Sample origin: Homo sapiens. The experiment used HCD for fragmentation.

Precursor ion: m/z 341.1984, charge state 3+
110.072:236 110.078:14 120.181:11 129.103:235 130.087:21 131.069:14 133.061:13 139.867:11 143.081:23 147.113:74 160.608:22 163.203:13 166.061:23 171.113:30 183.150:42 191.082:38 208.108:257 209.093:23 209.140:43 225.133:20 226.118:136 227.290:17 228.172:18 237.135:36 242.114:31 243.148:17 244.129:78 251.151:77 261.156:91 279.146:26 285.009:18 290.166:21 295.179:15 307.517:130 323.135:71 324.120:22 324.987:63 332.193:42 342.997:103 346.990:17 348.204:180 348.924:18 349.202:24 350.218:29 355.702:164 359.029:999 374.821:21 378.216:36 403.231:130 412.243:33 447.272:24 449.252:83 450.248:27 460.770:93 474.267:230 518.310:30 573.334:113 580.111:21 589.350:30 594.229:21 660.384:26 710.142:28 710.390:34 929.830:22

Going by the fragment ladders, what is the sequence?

Since the precursor at m/z 341.1984 has charge 3+, its neutral mass is 1020.573 Da.

Reading the y ions from the C-terminus, with water plus a proton (19.018) as the start:
y1 147.113: +128.095 = K
y2 261.156: +114.043 = N
y3 332.193: +71.037 = A
y4 403.231: +71.038 = A
y5 474.267: +71.036 = A
y6 573.334: +99.067 = V
y7 710.390: +137.056 = H
Last y ion to MH+: 311.19 = a stretch that the mass alone does not identify

Putting the steps together: {311.19}HVAAANK. This is not a full sequence.

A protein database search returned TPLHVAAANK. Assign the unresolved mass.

TPL accounts for the 311.19 gap (calc. 311.185).
The peptide's calculated mass is 1020.572 Da.

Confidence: confident
Ion assignments:
m/z 110.07: immonium H
m/z 129.10: y1-H2O+
m/z 130.09: y1-NH3+
m/z 147.11: y1+
m/z 171.11: a2+
m/z 243.15: y2-H2O+
m/z 244.13: y2-NH3+
m/z 261.16: y2+
m/z 307.52: y9+++
m/z 332.19: y3+
m/z 348.20: internal-PLH
m/z 350.22: internal-LHV
m/z 355.70: y7++
m/z 403.23: y4+
m/z 412.24: y8++
m/z 447.27: internal-PLHV
m/z 449.25: b4+
m/z 460.77: y9++
m/z 474.27: y5+
m/z 518.31: internal-PLHVA
m/z 573.33: y6+
m/z 589.35: internal-PLHVAA
m/z 710.39: y7+